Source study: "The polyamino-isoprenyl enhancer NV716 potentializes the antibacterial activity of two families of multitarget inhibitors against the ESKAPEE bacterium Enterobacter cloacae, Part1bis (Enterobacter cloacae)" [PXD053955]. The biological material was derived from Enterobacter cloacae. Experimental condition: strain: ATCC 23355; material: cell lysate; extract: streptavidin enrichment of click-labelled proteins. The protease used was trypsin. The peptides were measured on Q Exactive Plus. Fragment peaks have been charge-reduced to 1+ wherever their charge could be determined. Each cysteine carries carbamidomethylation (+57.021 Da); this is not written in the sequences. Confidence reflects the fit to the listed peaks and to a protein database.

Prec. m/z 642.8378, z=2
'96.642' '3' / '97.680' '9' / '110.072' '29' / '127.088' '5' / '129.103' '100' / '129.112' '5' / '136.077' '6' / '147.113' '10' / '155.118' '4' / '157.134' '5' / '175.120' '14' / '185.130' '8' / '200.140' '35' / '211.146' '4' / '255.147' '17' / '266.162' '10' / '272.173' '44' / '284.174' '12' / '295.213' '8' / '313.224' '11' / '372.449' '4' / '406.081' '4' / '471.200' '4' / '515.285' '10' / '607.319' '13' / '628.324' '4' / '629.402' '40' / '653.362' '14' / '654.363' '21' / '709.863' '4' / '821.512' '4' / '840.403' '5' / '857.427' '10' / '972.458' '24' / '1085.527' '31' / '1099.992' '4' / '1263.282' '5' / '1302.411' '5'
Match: AKIDQTTGWHK 0.99
Elemental formula: C57H89N17O17 | Matched intensity: 55% | Cleavages seen: 7 of 10 | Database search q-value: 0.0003 | Measured neutral mass: 1283.661 Da | Residues the ladder does not order: Q5-T6, T7-W9
Peak annotations: 129.103 y1-H2O+ | 200.140 b2+ | 1085.527 y9+ | 110.072 imm H | 972.458 y8+ | 607.319 y10++ | 284.174 y2+ | 313.224 b3+ | 147.113 y1+ | 266.162 y2-H2O+ | 857.427 y7+ | 295.213 b3-H2O+ | 840.403 y7-NH3+ | 628.324 y5+